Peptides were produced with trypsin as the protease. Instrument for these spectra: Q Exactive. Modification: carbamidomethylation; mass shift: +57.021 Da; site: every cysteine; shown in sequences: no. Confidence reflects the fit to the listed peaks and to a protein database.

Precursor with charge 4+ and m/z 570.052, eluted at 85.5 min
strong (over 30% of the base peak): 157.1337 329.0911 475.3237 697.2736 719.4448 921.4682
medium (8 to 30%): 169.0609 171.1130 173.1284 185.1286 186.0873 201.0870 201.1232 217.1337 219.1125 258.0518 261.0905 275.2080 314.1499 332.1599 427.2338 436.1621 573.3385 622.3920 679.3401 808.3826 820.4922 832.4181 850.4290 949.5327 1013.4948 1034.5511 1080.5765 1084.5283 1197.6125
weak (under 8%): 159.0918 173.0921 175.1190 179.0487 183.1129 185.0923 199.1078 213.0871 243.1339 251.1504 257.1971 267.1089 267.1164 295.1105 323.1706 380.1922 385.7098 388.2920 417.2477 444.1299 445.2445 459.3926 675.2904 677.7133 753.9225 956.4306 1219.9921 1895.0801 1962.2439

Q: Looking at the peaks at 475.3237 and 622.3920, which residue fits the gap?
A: The gap amounts to 147.0683; the matching residue is phenylalanine (F) at residue mass 147.0684.

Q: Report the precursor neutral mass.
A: 2276.179 Da; that is (m/z − 1.00728) times 4.

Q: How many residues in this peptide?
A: The peptide is 19 residues long.

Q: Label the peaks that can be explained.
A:
275.2080 → y(2)
388.2920 → y(3)
475.3237 → y(4)
622.3920 → y(5)
719.4448 → y(6)
820.4922 → y(7)
949.5327 → y(8)
1080.5765 → y(9)
185.1286 → b(2)
679.3401 → b(6)
921.4682 → b(8)
1034.5511 → b(9)
1197.6125 → b(10)
257.1971 → y(2)-H2O
157.1337 → a(2)
314.1499 → PFS-H2O internal
332.1599 → PFS internal
380.1922 → EHL internal
445.2445 → PFSL internal
573.3385 → PFSLK internal

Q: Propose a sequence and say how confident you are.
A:
- IAEVEHLELYMETPFSLKK (prob. 99%)